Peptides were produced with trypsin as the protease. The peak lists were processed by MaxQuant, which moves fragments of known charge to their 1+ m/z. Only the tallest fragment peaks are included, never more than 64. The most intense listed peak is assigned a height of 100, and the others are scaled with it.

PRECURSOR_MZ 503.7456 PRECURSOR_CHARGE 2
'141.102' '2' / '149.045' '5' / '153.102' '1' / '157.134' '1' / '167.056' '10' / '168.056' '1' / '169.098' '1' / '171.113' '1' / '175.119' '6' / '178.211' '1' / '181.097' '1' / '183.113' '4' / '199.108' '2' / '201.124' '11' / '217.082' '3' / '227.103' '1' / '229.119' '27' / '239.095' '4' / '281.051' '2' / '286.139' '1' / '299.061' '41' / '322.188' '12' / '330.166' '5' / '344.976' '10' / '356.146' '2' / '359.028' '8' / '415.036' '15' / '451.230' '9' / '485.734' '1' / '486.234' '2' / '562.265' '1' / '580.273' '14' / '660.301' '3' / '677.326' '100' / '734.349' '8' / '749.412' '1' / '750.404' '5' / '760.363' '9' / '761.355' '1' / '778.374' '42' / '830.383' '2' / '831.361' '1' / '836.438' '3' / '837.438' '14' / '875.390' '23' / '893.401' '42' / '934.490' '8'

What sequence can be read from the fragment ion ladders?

The precursor has m/z 503.7456 and charge 2+, which gives a neutral mass of 1005.477 Da.

y series, read from the C-terminus, beginning at water plus a proton (19.018):
y1 175.119: +156.101 = R
y2 322.188: +147.069 = F
y3 451.230: +129.042 = E
y4 580.273: +129.043 = E
y5 677.326: +97.053 = P
y6 778.374: +101.048 = T
y7 893.401: +115.027 = D
Last y ion to MH+: 113.08 = L/I

From a start of one proton (1.007), the b ions read from the N-terminal end:
b2 229.119: +228.112 = maybe D + L/I, or E + V, or M + P; order not shown
b3 330.166: +101.047 = T

So the match is IDTPEEFR, and its mass works out to 1005.477 Da. These steps cannot tell L from I.

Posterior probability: 99%
Ion assignments:
- int(TP-CO), 171.113
- y1, 175.119
- int(TP-H2O), 181.097
- int(TP), 199.108
- a2, 201.124
- int(DT), 217.082
- int(PE), 227.103
- b2, 229.119
- y2, 322.188
- b3, 330.166
- int(PEE), 356.146
- y3, 451.230
- y4-H2O, 562.265
- y4, 580.273
- y5-NH3, 660.301
- y5, 677.326
- y6-H2O, 760.363
- y6-NH3, 761.355
- y6, 778.374
- y7-H2O, 875.390
- y7, 893.401